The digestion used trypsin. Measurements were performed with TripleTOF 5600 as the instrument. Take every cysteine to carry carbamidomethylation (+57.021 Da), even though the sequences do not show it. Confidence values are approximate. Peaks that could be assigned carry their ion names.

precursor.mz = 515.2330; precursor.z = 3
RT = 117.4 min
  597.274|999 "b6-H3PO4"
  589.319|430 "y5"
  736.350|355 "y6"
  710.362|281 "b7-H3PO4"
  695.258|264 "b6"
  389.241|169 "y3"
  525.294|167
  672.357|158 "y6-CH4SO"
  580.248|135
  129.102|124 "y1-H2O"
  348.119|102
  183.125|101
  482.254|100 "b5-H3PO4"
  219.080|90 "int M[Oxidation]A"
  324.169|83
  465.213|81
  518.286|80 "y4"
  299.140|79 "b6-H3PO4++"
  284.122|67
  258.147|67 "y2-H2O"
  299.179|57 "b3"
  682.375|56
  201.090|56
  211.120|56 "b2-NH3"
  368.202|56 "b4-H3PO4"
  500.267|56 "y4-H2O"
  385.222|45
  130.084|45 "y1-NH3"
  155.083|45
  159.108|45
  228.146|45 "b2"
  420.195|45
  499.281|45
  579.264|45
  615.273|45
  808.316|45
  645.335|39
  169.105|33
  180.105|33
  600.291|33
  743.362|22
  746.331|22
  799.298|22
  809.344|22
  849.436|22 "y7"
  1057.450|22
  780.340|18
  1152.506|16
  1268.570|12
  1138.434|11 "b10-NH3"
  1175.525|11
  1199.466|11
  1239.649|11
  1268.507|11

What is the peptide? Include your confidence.
1) RAAS[Phospho]NDLM[Oxidation]AELEK | 99%

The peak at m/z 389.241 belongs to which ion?
At m/z 389.241: y3, corresponding to the last 3 residues (LEK), charge 1+.

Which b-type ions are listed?
b2, b3 and b6.